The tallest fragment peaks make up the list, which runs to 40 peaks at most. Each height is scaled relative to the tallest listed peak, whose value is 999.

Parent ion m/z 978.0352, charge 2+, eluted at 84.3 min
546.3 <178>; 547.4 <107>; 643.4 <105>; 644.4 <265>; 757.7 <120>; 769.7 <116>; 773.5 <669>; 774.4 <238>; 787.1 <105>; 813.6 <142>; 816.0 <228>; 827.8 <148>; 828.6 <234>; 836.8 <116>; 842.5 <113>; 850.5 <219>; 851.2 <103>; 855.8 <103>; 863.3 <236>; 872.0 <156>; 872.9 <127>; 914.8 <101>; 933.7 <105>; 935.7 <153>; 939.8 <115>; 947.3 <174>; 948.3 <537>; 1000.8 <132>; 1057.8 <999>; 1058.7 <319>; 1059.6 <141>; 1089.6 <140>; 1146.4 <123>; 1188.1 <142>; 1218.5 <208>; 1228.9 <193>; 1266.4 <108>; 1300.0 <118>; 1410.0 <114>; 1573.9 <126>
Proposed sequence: IVAVGTDAK(carb)GNINIEELR - high, 90%
PTMs: carbamylation on K9 | Formula: C83H143N25O29 | Monoisotopic mass: 1954.0484 Da | Matched intensity: 47% | Backbone bonds with an ion: 9 of 17 | Neutral mass: 1954.056 Da
Peaks accounted for:
1057.8,y9
773.5,y6
1058.7,y9 13C
774.4,y6 13C
863.3,y16-H2O(2+)
1228.9,y10
546.3,y4
872.0,y16(2+)
827.8,y15-H2O(2+)
1000.8,y8
1300.0,y11
836.8,y15(2+)
1410.0,b14
787.1,y14(2+)

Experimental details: Species listed for the study: Triticum aestivum and [Pennisetum] glaucum subsp. monodii. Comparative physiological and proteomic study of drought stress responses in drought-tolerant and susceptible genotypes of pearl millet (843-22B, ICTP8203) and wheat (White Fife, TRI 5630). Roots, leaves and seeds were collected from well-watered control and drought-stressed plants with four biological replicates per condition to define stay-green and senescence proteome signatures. Experimental condition: extract: total protein, SDS-PAGE pre-fractionated, in-gel tryptic digest. The protease here was trypsin. Acquisition details: instrument LTQ Orbitrap Elite, fragmentation CID. The fragment scans are low resolution (about ±0.5 m/z).